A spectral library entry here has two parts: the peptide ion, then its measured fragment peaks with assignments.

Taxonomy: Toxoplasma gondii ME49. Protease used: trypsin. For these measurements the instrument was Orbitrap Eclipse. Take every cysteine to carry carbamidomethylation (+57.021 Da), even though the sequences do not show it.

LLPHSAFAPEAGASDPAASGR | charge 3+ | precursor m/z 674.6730
BEGIN PEAKS
110.071 ... 3 [immonium H]
120.081 ... 3 [immonium F]
129.065 ... 3 [int. AG]
129.101 ... 4
136.075 ... 5
141.102 ... 2 [int. AP-CO]
155.081 ... 2
169.097 ... 3 [int. AP]
173.128 ... 2
175.119 ... 4 [y1]
183.111 ... 3
199.107 ... 7 [int. PE-CO]
199.180 ... 7 [a2]
201.123 ... 4
227.102 ... 18 [int. PE]
227.175 ... 3 [b2]
235.118 ... 8 [int. PH]
240.135 ... 2 [int. PAA]
279.653 ... 12 [y6 2+]
298.140 ... 9 [int. APE]
313.114 ... 2
319.171 ... 6 [y3]
322.152 ... 2 [int. PHS]
339.167 ... 4
355.162 ... 4 [int. PEAG]
375.174 ... 2
390.210 ... 7 [y4]
393.188 ... 3 [int. PHSA]
461.246 ... 7 [y5]
467.762 ... 4 [b9 2+]
532.281 ... 3 [b10 2+]
532.783 ... 3 [b10 2+ isotope]
540.267 ... 7
548.317 ... 2 [b5]
558.300 ... 100 [y6]
583.305 ... 3
593.283 ... 6 [y13 2+]
610.249 ... 2
611.294 ... 14 [int. PHSAFA]
619.356 ... 3 [b6]
628.253 ... 2
653.343 ... 2
669.006 ... 2
724.380 ... 8
760.358 ... 22 [y8]
766.425 ... 7 [b7]
768.410 ... 2
793.431 ... 3
804.414 ... 2
809.480 ... 2
819.446 ... 3 [b8-H2O]
831.397 ... 9 [y9]
837.457 ... 29 [b8]
863.464 ... 2
888.417 ... 24 [y10]
908.423 ... 2
941.428 ... 2
959.454 ... 14 [y11]
1013.515 ... 2
1063.555 ... 7 [b10]
1088.500 ... 4 [y12]
1089.481 ... 3
1134.583 ... 2 [b11]
1191.623 ... 2 [b12]
END PEAKS
Estimated probability: 0.99

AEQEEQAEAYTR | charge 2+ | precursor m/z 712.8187
BEGIN PEAKS
101.071 ... 26 [immonium Q]
102.055 ... 8 [immonium E]
155.081 ... 9
173.092 ... 33 [a2]
175.119 ... 15 [y1]
201.087 ... 42 [b2]
230.114 ... 7 [int. EQ-CO]
240.098 ... 18 [int. EQ-H2O]
241.082 ... 15
244.166 ... 31
254.150 ... 9
258.109 ... 31 [int. EQ]
272.161 ... 6
276.167 ... 21 [y2]
311.135 ... 7 [b3-H2O]
312.118 ... 7 [b3-NH3]
329.146 ... 24 [b3]
343.235 ... 20
352.115 ... 7
353.218 ... 9
369.142 ... 14 [int. EQE-H2O]
370.129 ... 10
371.229 ... 54
387.152 ... 15 [int. EQE]
423.151 ... 5
439.230 ... 20 [y3]
440.174 ... 7 [b4-H2O]
442.303 ... 8
452.285 ... 9
458.189 ... 7 [b4]
470.299 ... 20
498.187 ... 10
510.268 ... 51 [y4]
569.228 ... 7
570.222 ... 8
586.255 ... 5
587.238 ... 8 [b5]
595.268 ... 9
603.770 ... 9 [y10-H2O 2+]
604.275 ... 73
621.301 ... 6 [y5-H2O]
639.311 ... 39 [y5]
698.268 ... 6 [b6-NH3]
710.348 ... 60 [y6]
820.377 ... 5
821.387 ... 15 [y7-NH3]
822.378 ... 9
838.407 ... 43 [y7]
839.410 ... 69
933.401 ... 5
949.434 ... 6 [y8-H2O]
950.440 ... 10
967.449 ... 35 [y8]
968.452 ... 91
968.674 ... 5
1079.488 ... 17
1080.469 ... 7
1096.491 ... 40 [y9]
1097.495 ... 100
1152.534 ... 8
1190.511 ... 6
1207.538 ... 11
1208.527 ... 29
1225.553 ... 33
END PEAKS
Estimated probability: 0.99

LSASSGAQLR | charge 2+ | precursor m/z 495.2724
BEGIN PEAKS
84.044 ... 8 [immonium Q-NH3]
84.081 ... 17
86.096 ... 100 [immonium L/I]
101.071 ... 7 [immonium Q]
102.055 ... 7
110.071 ... 15
120.080 ... 4
125.107 ... 6
129.066 ... 4 [int. GA]
129.102 ... 22
130.086 ... 11
131.081 ... 10 [int. SA-CO]
136.076 ... 6
141.066 ... 4 [int. SA-H2O]
141.102 ... 4
147.113 ... 20
155.118 ... 8
156.102 ... 5
158.092 ... 5 [y1-NH3]
159.076 ... 12 [int. SA]
169.061 ... 6
173.128 ... 29 [a2]
175.119 ... 20 [y1]
181.498 ... 5
183.113 ... 29 [b2-H2O]
186.087 ... 7
201.123 ... 81 [b2]
209.104 ... 4
215.140 ... 5
228.099 ... 5 [int. SAS-H2O]
229.119 ... 8
243.135 ... 6
246.107 ... 4 [int. SAS]
254.150 ... 13 [b3-H2O]
257.125 ... 3 [int. GAQ]
288.203 ... 6 [y2]
297.120 ... 6
307.176 ... 4 [y6-H2O 2+]
315.130 ... 5
333.177 ... 7
350.689 ... 4 [y7-H2O 2+]
416.263 ... 6 [y3]
463.292 ... 8
486.243 ... 6
487.302 ... 5 [y4]
533.260 ... 8
544.321 ... 36 [y5]
555.250 ... 4
604.296 ... 12
619.276 ... 9
631.352 ... 48 [y6]
682.358 ... 4
700.374 ... 4 [y7-H2O]
718.384 ... 74 [y7]
741.350 ... 10
744.425 ... 4
747.411 ... 8
771.406 ... 5 [y8-H2O]
789.422 ... 92 [y8]
812.387 ... 8
858.442 ... 12 [y9-H2O]
876.453 ... 86 [y9]
886.440 ... 6
941.430 ... 5
END PEAKS
Estimated probability: 0.99